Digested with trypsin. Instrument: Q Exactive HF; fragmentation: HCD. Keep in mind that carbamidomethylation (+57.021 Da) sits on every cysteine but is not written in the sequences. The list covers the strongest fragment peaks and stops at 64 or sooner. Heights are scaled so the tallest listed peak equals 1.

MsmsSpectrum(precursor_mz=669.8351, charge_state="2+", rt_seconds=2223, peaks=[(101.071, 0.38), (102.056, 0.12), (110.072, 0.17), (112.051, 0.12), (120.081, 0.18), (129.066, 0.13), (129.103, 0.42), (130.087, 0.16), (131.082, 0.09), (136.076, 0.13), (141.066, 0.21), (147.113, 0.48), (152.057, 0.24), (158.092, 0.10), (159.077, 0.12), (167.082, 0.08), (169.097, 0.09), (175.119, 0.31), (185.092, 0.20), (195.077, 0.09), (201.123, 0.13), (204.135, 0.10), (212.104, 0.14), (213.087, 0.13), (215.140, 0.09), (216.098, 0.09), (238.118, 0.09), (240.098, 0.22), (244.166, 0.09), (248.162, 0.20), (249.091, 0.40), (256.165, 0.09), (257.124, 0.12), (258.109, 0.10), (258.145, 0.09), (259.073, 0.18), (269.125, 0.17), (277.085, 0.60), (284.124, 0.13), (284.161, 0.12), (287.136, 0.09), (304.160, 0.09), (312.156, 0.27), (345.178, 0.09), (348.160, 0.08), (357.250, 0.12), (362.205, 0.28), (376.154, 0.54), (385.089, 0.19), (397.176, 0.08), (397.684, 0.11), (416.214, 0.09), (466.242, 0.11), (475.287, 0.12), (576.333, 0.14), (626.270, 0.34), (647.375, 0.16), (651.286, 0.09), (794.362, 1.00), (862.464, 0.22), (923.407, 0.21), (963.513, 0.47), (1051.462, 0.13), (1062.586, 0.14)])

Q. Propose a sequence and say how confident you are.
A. M[Oxidation]EVTSQATINTK 0.99

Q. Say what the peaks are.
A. 277.085 [b_2], 376.154 [b_3], 147.113 [y_1], 963.513 [y_9], 129.103 [y_1-H2O], 249.091 [a_2], 101.071 [imm. Q], 362.205 [y_3], 312.156 [b_3-CH4SO], 862.464 [y_8], 248.162 [y_2], 259.073 [b_2-H2O], 269.125 [internal SQA-H2O], 647.375 [y_6], 130.087 [y_1-NH3], 1062.586 [y_10], 576.333 [y_5], 213.087 [b_2-CH4SO], 102.056 [imm. E], 475.287 [y_4], 287.136 [internal SQA], 345.178 [y_3-NH3], 416.214 [internal VTSQ], 348.160 [a_3]

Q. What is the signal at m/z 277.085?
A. Peak at m/z 277.085, assigned b_2: the first 2 residues (ME), charge 1+.